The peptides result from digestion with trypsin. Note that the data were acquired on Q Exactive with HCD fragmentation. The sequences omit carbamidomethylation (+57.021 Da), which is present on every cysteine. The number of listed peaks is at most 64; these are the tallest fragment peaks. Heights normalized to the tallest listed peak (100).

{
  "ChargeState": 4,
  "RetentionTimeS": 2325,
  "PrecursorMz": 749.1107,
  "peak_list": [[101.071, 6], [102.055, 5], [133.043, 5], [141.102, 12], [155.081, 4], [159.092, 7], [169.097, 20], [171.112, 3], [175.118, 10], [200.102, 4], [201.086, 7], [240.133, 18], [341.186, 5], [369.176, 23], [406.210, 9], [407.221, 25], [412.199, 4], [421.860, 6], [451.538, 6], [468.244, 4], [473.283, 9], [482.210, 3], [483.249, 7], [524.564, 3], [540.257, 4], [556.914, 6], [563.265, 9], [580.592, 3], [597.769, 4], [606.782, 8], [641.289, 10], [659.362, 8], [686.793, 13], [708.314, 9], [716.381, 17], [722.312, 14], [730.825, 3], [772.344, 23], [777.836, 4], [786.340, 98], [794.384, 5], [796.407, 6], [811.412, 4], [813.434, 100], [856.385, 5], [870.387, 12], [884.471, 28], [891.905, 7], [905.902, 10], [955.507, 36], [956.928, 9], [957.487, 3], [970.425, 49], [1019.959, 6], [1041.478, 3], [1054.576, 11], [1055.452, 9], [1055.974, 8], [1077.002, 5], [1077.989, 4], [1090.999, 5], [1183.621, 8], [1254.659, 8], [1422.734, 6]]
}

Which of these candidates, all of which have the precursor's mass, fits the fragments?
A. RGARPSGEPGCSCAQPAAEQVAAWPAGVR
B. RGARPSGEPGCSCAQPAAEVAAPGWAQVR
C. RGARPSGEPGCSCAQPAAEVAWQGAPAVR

B fits best.

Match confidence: confident, 99%
Identified fragments: {"101.071": "immonium Q", "102.055": "immonium E", "133.043": "immonium C(cam)", "141.102": "internal PA-CO", "155.081": "internal PG", "159.092": "immonium W", "169.097": "internal PA", "171.112": "internal VA", "175.118": "y1", "200.102": "internal AQ", "201.086": "internal AE", "240.133": "internal PAA", "369.176": "internal PAAE", "406.210": "b8++", "407.221": "y7++", "412.199": "internal APGW", "468.244": "internal PAAEV", "473.283": "y4", "483.249": "b10++", "524.564": "b15+++", "540.257": "internal PGWAQ", "556.914": "b16+++", "563.265": "b11++", "580.592": "b17+++", "597.769": "b12-H2O++", "606.782": "b12++", "659.362": "y5", "686.793": "b13++", "716.381": "y6", "722.312": "b14++", "777.836": "b15-NH3++", "786.340": "b15++", "794.384": "b8-NH3", "796.407": "y7-NH3", "811.412": "b8", "813.434": "y7", "870.387": "b17++", "884.471": "y8", "905.902": "b18++", "955.507": "y9", "970.425": "b19++", "1019.959": "b20++", "1054.576": "y10", "1090.999": "b22++", "1183.621": "y11", "1254.659": "y12", "1422.734": "y14"}